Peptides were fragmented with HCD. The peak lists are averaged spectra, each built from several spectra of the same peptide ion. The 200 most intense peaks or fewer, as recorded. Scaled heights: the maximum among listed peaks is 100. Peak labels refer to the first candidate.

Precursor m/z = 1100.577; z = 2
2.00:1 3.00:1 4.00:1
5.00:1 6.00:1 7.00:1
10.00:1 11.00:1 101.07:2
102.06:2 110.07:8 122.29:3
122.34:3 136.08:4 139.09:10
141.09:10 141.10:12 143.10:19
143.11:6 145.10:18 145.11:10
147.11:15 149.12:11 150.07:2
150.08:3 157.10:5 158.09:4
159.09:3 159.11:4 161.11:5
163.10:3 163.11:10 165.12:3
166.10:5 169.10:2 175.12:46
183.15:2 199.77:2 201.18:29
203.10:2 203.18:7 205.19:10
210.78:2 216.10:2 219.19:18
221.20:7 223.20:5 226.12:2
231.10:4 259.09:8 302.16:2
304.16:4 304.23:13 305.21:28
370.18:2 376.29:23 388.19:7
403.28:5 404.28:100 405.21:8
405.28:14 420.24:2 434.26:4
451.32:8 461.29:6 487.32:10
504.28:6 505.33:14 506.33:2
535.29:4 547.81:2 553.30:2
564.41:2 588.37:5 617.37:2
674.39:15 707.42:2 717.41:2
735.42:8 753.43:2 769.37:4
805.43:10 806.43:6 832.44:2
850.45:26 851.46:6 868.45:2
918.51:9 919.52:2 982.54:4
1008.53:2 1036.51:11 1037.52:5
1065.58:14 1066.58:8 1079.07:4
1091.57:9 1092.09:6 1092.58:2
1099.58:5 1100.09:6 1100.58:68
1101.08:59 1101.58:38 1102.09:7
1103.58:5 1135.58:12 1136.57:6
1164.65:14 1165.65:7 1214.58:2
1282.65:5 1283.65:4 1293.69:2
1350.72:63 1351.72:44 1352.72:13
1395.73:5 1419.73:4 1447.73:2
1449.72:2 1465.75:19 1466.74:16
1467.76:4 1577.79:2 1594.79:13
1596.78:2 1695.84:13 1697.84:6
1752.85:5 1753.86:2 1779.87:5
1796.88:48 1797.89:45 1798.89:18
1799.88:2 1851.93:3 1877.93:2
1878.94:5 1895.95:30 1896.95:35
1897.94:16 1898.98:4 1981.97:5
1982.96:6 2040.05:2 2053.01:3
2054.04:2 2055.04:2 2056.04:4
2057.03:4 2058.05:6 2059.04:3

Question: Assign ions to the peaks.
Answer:
ion	m/z
Imm-E	102.06
y_1-NH3	158.09
y_1	175.12
internal TT	203.10
internal TE	231.10
internal LMG	302.16
y_2	304.16
tag ion	305.21
a_1	376.29
y_3-NH3	388.19
b_1	404.28
y_3	405.21
b_1 iso1	405.28
b_2-H2O	487.32
y_4	504.28
b_2	505.33
b_2 iso1	506.33
b_3-H2O	588.37
y_5	617.37
y_6	674.39
a_4	707.42
b_4-H2O	717.41
b_4	735.42
y_7	805.43
y_7 iso1	806.43
b_5-H2O	832.44
b_5	850.45
b_5 iso1	851.46
y_8	918.51
y_8 iso1	919.52
a_7	1008.53
b_7	1036.51
b_7 iso1	1037.52
y_9	1065.58
y_9 iso1	1066.58
parent-H2O^2+	1091.57
parent-H2O^2+ iso1	1092.09
parent-H2O^2+ iso2	1092.58
parent^2+	1100.58
parent^2+ iso1	1101.08
parent^2+ iso2	1101.58
parent^2+ iso3	1102.09
b_8	1135.58
b_8 iso1	1136.57
y_10	1164.65
y_10 iso1	1165.65
b_9	1282.65
b_9 iso1	1283.65
y_11	1293.69
y_12	1350.72
y_12 iso1	1351.72
y_12 iso2	1352.72
b_10	1395.73
y_13-H2O	1447.73
y_13	1465.75
y_13 iso1	1466.74
y_13 iso2	1467.76
y_14	1594.79
y_15	1695.84
y_16-NH3	1779.87
y_16	1796.88
y_16 iso1	1797.89
y_16 iso2	1798.89
y_16 iso3	1799.88

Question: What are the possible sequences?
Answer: (itraq8)-VTTEN(deam)GEVFLMGLVTER - 0.99

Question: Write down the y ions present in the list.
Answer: y1, y2, y3, y4, y5, y6, y7, y8, y9, y10, y11, y12, y13, y14, y15 and y16.

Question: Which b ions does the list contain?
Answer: b1, b2, b4, b5, b7, b8, b9 and b10.